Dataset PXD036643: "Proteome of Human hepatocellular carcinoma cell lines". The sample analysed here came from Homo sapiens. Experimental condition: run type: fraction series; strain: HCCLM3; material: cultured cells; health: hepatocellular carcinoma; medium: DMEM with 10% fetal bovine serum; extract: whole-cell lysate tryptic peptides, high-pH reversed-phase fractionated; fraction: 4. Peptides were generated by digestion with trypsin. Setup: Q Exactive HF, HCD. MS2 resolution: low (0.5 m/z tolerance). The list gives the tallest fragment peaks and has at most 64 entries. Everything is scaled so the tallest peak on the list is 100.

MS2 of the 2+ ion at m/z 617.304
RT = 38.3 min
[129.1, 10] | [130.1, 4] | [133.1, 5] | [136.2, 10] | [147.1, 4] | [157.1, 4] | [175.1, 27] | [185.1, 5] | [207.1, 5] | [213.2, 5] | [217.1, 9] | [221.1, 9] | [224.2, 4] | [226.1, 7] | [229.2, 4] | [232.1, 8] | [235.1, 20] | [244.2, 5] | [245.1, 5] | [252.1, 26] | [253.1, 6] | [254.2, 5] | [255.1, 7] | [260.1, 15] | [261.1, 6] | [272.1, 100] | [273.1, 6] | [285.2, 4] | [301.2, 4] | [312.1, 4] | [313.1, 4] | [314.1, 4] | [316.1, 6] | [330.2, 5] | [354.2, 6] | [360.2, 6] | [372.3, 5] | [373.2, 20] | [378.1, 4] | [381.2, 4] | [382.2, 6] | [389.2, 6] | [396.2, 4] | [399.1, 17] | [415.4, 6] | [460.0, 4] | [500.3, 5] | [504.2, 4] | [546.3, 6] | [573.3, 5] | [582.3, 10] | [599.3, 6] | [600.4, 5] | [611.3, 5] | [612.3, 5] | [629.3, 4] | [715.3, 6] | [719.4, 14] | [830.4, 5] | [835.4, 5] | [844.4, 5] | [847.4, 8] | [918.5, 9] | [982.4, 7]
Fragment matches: 272.1 -> y2; 175.1 -> y1; 252.1 -> b2; 235.1 -> b2-NH3; 399.1 -> b3; 847.4 -> b7; 982.4 -> y8; 255.1 -> y2-NH3; 382.2 -> b3-NH3; 546.3 -> b4; 835.4 -> y7; 830.4 -> b7-NH3; 381.2 -> b3-H2O; 157.1 -> y1-H2O; 629.3 -> b5-H2O
Candidate peptides:
#1 NHFFTVTDPR (prob. 99%)
Mods: none
Elemental formula: C56H80N16O16
Monoisotopic mass: 1232.5938 Da
Explained intensity: 44%
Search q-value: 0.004
Source protein: Sideroflexin-1 (SFXN1, Q9H9B4)
Location: 26-35
Organism: Homo sapiens
Specificity: one end was not made by the enzyme